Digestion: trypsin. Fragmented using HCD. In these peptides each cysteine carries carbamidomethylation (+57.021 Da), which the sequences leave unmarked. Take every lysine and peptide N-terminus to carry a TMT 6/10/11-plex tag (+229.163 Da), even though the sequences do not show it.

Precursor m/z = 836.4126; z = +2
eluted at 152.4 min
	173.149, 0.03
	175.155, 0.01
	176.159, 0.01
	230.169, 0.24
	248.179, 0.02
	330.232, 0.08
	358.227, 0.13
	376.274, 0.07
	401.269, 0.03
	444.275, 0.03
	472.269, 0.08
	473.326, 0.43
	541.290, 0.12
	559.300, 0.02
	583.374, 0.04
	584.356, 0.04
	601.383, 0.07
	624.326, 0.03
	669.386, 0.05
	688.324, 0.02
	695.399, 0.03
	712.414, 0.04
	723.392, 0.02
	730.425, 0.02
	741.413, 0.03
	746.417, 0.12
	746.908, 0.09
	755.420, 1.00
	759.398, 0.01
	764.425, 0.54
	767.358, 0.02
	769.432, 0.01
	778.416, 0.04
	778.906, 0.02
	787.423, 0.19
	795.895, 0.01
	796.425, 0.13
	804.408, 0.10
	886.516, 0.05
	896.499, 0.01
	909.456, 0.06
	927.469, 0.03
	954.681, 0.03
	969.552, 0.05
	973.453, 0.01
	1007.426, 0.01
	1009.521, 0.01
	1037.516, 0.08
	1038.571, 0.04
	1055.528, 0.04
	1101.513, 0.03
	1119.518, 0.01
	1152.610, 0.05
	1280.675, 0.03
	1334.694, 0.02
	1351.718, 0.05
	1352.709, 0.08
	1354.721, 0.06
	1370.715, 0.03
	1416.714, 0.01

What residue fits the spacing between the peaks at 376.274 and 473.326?
The two peaks differ by 97.052; this matches proline (P), residue mass 97.053.

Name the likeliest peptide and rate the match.
#1 QNS[+79.9663]M[+15.9949]VGEQPK, 99%

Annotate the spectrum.
473.326 -> y2, 230.169 -> whole tag, 787.423 -> precursor-H3PO4++, 358.227 -> b1, 541.290 -> b3-H3PO4, 804.408 -> precursor-CH4SO++, 472.269 -> b2, 330.232 -> a1, 376.274 -> y1, 601.383 -> y3, 886.516 -> y6, 969.552 -> y7-CH4SO, 712.414 -> y4-H2O, 584.356 -> y3-NH3, 583.374 -> y3-H2O, 1101.513 -> b8-H3PO4, 444.275 -> a2, 688.324 -> b4-H3PO4, 730.425 -> y4, 973.453 -> b7-H3PO4, 769.432 -> y5-H2O

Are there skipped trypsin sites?
No.

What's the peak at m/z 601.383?
The annotation at m/z 601.383 is y3, which stands for the last 3 residues (QPK), charge 1+.